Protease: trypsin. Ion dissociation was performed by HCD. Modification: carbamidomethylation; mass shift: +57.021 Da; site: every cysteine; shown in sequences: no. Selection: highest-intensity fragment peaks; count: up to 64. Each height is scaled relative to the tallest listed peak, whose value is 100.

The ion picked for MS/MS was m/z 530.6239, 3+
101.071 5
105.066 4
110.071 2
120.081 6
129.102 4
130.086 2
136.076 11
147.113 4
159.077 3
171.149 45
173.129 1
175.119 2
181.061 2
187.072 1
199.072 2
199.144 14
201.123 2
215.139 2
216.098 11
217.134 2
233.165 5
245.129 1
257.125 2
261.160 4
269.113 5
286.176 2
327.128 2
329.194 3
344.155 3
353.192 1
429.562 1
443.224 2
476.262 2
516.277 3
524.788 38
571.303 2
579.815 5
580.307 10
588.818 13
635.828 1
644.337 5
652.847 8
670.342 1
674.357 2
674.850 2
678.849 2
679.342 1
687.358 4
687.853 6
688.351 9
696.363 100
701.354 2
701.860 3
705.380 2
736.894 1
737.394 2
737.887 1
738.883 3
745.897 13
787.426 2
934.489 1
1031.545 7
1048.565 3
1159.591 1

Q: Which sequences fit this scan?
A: {"VVSQQPFVGYRGPR": "99%"}

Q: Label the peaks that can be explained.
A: 696.363 (y12++), 171.149 (a2+), 524.788 (y9++), 199.144 (b2+), 588.818 (y10++), 745.897 (y13++), 136.076 (imm Y), 216.098 (int(SQ)), 580.307 (y10-NH3++), 688.351 (y6-NH3+), 652.847 (y11++), 1031.545 (y9-NH3+), 687.853 (y12-NH3++), 120.081 (imm F), 101.071 (imm Q), 644.337 (y11-NH3++), 687.358 (y12-H2O++), 344.155 (int(SQQ)), 516.277 (y9-NH3++), 329.194 (y3+), 1048.565 (y9+), 787.426 (y7-NH3+), 476.262 (y8++), 737.394 (y13-H2O++ isotope), 217.134 (int(PF-CO)), 705.380 (y6+), 286.176 (b3+), 175.119 (y1+), 257.125 (int(QQ)), 443.224 (int(VSQQ)), 245.129 (int(PF)), 736.894 (y13-H2O++), 353.192 (y6++), 934.489 (y8-NH3+), 1159.591 (y10-NH3+)

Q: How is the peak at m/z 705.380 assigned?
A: Ion: y6+. m/z: 705.380. Corresponds to the last 6 residues (GYRGPR), charge 1+.

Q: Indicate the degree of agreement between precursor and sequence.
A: m/z calculated: 530.6231. Resulting error: +1.5 ppm.